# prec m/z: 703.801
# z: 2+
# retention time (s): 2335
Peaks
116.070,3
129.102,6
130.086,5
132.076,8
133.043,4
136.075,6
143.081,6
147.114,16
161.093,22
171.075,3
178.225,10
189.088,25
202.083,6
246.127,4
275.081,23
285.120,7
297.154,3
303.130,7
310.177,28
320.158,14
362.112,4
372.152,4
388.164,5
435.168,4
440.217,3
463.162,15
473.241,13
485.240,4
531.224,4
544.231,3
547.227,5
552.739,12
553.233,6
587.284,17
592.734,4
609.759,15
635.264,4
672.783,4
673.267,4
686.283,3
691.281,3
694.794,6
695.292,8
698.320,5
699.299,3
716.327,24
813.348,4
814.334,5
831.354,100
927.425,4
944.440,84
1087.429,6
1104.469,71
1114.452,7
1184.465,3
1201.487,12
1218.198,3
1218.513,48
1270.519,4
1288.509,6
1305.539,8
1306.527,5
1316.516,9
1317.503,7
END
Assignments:
y(1)	147.114
y(2)	310.177
y(3)	473.241
y(4)	587.284
y(5)	716.327
y(6)	831.354
y(7)	944.440
y(8)	1104.469
y(8)^2	552.739
y(9)	1218.513
y(9)^2	609.759
y(10)	1305.539
b(2)	189.088
b(3)	303.130
b(4)	463.162
y(1)-H2O	129.102
y(1)-NH3	130.086
y(5)-H2O	698.320
y(5)-NH3	699.299
y(6)-H2O	813.348
y(6)-NH3	814.334
y(9)-NH3	1201.487
y(10)-NH3	1288.509
b(2)-H2O	171.075
b(3)-H2O	285.120
b(6)-H2O	673.267
a(2)	161.093
a(4)	435.168
parent-H2O^2	694.794
parent-NH3^2	695.292
internal SN	202.083
internal NC[+57.0215]	275.081
internal SNC[+57.0215]	362.112
internal NC[+57.0215]L	388.164
imm(C(cam))	133.043
imm(Y)	136.075
Proposed peptide: TSNC[+57.0215]LDENYYK, secure
Mods: carbamidomethylation on C4
Molecular formula: C59H87N15O23S
Calculated monoisotopic mass: 1405.5820 Da
Share of listed intensity explained: 82%
Backbone bonds with an ion: 10 of 10
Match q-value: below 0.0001
Neutral mass: 1405.587 Da

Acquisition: Proteolysis: trypsin. The peptide ions were fragmented by HCD; the mass spectrometer was Orbitrap Fusion Lumos.